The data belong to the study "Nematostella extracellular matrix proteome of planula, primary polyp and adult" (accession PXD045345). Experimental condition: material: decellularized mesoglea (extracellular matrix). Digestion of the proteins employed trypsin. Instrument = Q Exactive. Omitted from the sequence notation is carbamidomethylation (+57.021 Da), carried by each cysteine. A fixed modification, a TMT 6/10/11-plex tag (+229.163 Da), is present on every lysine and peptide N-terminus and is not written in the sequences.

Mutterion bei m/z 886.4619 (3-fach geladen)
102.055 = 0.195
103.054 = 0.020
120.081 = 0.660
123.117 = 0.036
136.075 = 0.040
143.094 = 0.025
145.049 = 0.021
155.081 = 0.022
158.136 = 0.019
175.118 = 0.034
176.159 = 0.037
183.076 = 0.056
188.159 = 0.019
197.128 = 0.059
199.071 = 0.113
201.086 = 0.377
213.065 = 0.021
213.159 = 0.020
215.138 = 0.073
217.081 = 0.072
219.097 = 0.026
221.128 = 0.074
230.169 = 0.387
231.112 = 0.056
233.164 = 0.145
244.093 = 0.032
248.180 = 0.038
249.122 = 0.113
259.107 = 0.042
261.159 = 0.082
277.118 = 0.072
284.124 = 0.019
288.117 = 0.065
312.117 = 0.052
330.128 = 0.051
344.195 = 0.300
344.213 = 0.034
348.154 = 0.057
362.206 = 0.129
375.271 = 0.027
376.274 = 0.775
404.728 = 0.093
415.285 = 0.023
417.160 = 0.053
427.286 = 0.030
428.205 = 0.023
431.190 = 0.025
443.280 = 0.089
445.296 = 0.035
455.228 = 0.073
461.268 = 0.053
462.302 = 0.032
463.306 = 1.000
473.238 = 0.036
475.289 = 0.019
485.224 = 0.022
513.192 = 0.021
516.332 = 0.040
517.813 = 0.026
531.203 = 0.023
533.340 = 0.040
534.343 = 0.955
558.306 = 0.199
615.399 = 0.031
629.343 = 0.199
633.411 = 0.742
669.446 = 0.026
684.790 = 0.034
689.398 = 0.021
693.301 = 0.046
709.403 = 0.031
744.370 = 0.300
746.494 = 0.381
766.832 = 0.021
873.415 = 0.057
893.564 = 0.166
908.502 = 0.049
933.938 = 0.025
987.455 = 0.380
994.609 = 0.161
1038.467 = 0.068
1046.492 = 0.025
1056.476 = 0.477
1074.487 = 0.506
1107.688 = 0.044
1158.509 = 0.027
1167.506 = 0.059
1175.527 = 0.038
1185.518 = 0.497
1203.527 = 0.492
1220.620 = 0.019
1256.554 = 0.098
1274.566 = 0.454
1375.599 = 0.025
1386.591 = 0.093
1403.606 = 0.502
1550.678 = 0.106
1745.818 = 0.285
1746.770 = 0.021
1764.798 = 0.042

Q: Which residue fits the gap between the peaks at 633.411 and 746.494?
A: For a gap of 113.083, the match is leucine or isoleucine (L/I), with residue mass 113.084.

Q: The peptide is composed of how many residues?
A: 20 residues.

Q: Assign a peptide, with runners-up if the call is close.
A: NVDADENSEAEFLTFLVASK
Probability correct: 99%

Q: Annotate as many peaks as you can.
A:
- immonium E, 102.055
- immonium F, 120.081
- int. EA-H2O, 183.076
- int. LT-H2O, 197.128
- int. SE-H2O, 199.071
- int. EA, 201.086
- int. LV, 213.159
- int. LT, 215.138
- int. SE, 217.081
- int. TF-CO, 221.128
- tag ion, 230.169
- int. TF-H2O, 231.112
- int. FL-CO, 233.164
- int. EN, 244.093
- int. TF, 249.122
- int. EF-H2O, 259.107
- int. FL, 261.159
- int. EF, 277.118
- int. SEA, 288.117
- int. EAE-H2O, 312.117
- int. EAE, 330.128
- int. FLT-H2O, 344.195
- b1, 344.213
- int. AEF, 348.154
- int. FLT, 362.206
- y1, 376.274
- a2, 415.285
- int. SEAE, 417.160
- b2, 443.280
- y2-H2O, 445.296
- y2, 463.306
- int. LTFL, 475.289
- y3-H2O, 516.332
- y3, 534.343
- b3, 558.306
- y4-H2O, 615.399
- b4, 629.343
- y4, 633.411
- b5, 744.370
- y5, 746.494
- b6, 873.415
- y6, 893.564
- b7, 987.455
- y7, 994.609
- a8, 1046.492
- b8-H2O, 1056.476
- b8, 1074.487
- y8, 1107.688
- a9, 1175.527
- b9-H2O, 1185.518
- b9, 1203.527
- b10-H2O, 1256.554
- b10, 1274.566
- b11-NH3, 1386.591
- b11, 1403.606
- b12, 1550.678
- b14, 1764.798